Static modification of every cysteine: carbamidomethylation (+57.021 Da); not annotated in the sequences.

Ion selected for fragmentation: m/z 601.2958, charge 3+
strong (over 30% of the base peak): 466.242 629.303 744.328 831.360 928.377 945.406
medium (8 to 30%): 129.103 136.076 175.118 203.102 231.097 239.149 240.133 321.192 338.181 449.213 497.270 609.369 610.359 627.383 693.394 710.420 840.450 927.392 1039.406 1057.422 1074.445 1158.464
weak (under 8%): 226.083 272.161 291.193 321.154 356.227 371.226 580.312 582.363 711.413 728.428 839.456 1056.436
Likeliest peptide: QKVTGLTENSDYQYR [0.99]
Modified residues: none; Calculated monoisotopic mass: 1800.8642 Da; Matched intensity: 89%; Source protein: Titin (Ttn, A2ASS6); Position in protein: 28914-28928; Observed mass: 1800.866 Da; Order taken from the database: Q1-V3, T4-L6
Peaks accounted for: {"y1": 175.118, "y2": 338.181, "y3": 466.242, "y4": 629.303, "y5": 744.328, "y6": 831.360, "y7": 945.406, "y8": 1074.445, "b3": 356.227, "b6": 627.383, "b7": 728.428, "y2-NH3": 321.154, "y3-NH3": 449.213, "y7-H2O": 927.392, "y7-NH3": 928.377, "y8-H2O": 1056.436, "y8-NH3": 1057.422, "y9-NH3": 1158.464, "b2-H2O": 239.149, "b2-NH3": 240.133, "b5-NH3": 497.270, "b6-H2O": 609.369, "b6-NH3": 610.359, "b7-H2O": 710.420, "b8-H2O": 839.456, "b8-NH3": 840.450, "internal-TE-CO": 203.102, "internal-TE": 231.097, "internal-TGL": 272.161, "internal-VTGL": 371.226, "Imm-Y": 136.076}

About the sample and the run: Sample source (organism): Mus musculus. Peptides were generated by digestion with trypsin. Precursors were fragmented using HCD; instrument: Q Exactive HF.